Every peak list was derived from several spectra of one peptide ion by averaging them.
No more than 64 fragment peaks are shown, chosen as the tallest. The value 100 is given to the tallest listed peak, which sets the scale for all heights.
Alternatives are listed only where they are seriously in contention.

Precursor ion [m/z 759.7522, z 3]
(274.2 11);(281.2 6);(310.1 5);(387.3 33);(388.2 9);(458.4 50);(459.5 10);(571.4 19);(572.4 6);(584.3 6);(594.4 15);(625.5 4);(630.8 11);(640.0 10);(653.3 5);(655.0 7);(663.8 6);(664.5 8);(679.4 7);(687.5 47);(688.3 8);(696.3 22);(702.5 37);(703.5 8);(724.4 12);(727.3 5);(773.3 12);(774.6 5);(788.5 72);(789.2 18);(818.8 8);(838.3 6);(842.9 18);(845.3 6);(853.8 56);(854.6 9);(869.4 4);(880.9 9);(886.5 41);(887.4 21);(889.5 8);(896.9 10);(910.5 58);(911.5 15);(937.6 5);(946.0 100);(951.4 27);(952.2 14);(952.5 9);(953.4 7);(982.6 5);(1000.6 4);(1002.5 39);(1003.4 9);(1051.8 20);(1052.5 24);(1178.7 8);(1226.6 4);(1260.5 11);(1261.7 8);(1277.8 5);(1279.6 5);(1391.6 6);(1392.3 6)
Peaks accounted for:
* 274.2 = y2 +VR
* 387.3 = y3 +I
* 458.4 = y4 +A
* 571.4 = y5 +L
* 702.5 = y6 +M
* 773.3 = y7 +A
* 886.5 = y8 +I
* 663.8 = y12²⁺
* 842.9 = y15²⁺ +PM(ox)I
* 594.4 = b5
* 838.3 = b7 +PM(ox)
* 951.4 = b8 +I
* 640.0 = b11²⁺ +PET
* 1391.6 = b12 +I
* 696.3 = b12²⁺
* 788.5 = b14²⁺ +IA
* 853.8 = b15²⁺ +M
* 910.5 = b16²⁺ +L
* 946.0 = b17²⁺ +A
* 1002.5 = b18²⁺ +I
* 1052.5 = b19²⁺ +V
* 982.6 = y9-NH3
* 655.0 = y12-H2O²⁺
* 630.8 = b11-H2O²⁺
* 687.5 = b12-H2O²⁺
* 388.2 = y3 isotope
* 459.5 = y4 isotope
* 572.4 = y5 isotope
* 703.5 = y6 isotope
* 887.4 = y8 isotope
First choice: VAIYM(ox)PM(ox)IPETIIAMLAIVR (almost certain, 99%)
Elemental formula: C104H177N23O27S3
Theoretical neutral mass: 2276.2346 Da
Matched intensity: 74%
Cleavages seen: 12 of 19
Source protein: Probable acetyl-coenzyme A synthetase (SPCC191.02c, P78773)
Protein positions: 145-164
Order not fixed by the main ion series: V1-M5, P6-M7, P9-T11

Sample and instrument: Organism(s): Schizosaccharomyces pombe. Fragmentation type: CID. Fragment m/z values are accurate only to about 0.5.